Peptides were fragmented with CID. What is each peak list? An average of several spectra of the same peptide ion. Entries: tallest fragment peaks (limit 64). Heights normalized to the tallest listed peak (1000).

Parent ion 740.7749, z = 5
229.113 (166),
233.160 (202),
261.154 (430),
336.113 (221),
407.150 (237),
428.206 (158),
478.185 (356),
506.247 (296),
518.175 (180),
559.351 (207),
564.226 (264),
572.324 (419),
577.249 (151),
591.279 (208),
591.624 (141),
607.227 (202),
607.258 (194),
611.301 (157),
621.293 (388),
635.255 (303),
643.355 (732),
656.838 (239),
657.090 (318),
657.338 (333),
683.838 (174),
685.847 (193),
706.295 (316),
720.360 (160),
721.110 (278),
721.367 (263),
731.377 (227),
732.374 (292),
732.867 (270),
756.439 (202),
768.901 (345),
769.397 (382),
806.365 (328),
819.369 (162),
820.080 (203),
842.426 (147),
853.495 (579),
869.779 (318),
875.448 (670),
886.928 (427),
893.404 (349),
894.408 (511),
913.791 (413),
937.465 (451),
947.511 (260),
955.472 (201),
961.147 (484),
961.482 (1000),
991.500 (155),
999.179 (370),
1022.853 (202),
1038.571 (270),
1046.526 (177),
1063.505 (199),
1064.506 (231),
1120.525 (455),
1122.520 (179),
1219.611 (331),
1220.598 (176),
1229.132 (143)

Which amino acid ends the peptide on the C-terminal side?
Arginine [R].

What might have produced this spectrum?
VEYGDAAIAADPAGAHVISHAFPHTYGQPIAHFLR, very high

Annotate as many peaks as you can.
[(961.48, "y27+++ isotope"), (643.36, "y5"), (875.45, "y24+++"), (853.50, "y7"), (961.15, "y27+++"), (937.47, "y26+++"), (572.32, "y4"), (913.79, "y25+++"), (769.40, "y13++ isotope"), (768.90, "y13++"), (1219.61, "y22-H2O++"), (706.30, "b7"), (635.26, "b6"), (1038.57, "y9"), (564.23, "b5"), (407.15, "internal YGDA"), (336.11, "internal YGD"), (756.44, "y6"), (607.26, "a6"), (1046.53, "y18++"), (229.11, "b2"), (819.37, "b8"), (720.36, "y12++"), (842.43, "y14++")]

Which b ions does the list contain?
b2, b5, b6, b7 and b8.